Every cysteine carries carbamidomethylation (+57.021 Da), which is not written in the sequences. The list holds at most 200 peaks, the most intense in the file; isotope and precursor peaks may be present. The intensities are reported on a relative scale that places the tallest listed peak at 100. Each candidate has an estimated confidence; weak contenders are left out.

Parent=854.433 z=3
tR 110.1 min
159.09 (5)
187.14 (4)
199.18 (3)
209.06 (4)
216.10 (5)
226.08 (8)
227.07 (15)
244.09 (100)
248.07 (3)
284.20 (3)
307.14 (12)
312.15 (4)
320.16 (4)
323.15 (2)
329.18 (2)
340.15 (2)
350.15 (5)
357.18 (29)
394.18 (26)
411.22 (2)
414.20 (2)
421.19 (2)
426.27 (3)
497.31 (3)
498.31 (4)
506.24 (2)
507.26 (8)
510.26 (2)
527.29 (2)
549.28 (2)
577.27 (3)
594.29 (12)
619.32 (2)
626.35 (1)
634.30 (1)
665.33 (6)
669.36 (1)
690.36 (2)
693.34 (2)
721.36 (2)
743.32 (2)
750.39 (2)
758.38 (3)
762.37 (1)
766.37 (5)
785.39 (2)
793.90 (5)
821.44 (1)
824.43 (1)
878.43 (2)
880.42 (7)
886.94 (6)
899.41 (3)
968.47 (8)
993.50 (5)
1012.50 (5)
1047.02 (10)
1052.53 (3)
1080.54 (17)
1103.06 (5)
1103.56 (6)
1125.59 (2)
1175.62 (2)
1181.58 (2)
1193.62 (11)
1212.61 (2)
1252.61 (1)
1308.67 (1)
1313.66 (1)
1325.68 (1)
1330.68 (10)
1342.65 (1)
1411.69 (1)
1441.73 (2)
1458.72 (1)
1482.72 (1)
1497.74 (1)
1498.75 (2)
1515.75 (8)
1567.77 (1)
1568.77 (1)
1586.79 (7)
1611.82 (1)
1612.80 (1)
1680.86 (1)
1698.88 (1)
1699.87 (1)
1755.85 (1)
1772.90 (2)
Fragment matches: y2 +CK = 307.14 | y3 +S = 394.18 | y4 +I = 507.26 | y5 +S = 594.29 | y6 +A = 665.33 | y7 +T = 766.37 | y8 +N = 880.42 | y9 +L = 993.50 | y10 +S = 1080.54 | y11 +L = 1193.62 | y12 +H = 1330.68 | y13 +Q = 1458.72 | y14 +G = 1515.75 | y14++ = 758.38 | y15 +A = 1586.79 | y15++ = 793.90 | y16++ +W = 886.94 | y17++ +Y = 968.47 | y20++ +LGV = 1103.06 | b2 +DQ = 244.09 | b3 +I = 357.18 | b5 +LG = 527.29 | b6 +V = 626.35 | y11-H2O = 1175.62 | y12-NH3 = 1313.66 | y13-NH3++ = 721.36 | y14-H2O = 1497.74 | y15-NH3++ = 785.39 | y16-NH3 = 1755.85 | y16-NH3++ = 878.43 | b2-H2O = 226.08 | b2-NH3 = 227.07 | b3-NH3 = 340.15 | b5-NH3 = 510.26 | a2 = 216.10 | a3 = 329.18 | int SC = 248.07 | int ILG = 284.20 | int GVY = 320.16 | int GQH = 323.15 | int YW = 350.15 | int YWA = 421.19 | int GVYW = 506.24 | immonium W = 159.09 | y20++ M+1 = 1103.56
Call: DQILGVYWAGQHLSLNTASISCK - 99%
Modifications: only the fixed ones | Intensity explained: 79% | Backbone bonds with an ion: 19 of 22 | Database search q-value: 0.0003 | Source protein: Protein LEG1 homolog (LOC106571352, A0A1S3M9N9) | Position in protein: 205-227 | Neutral mass: 2560.277 Da | Residues whose order the peaks leave open: D1-Q2, L4-G5, C22-K23

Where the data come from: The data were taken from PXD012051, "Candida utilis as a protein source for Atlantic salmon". Species of origin: Salmo salar. Conditions of this sample: material: blood plasma. Enzyme used for proteolysis: trypsin. Recorded on Q Exactive.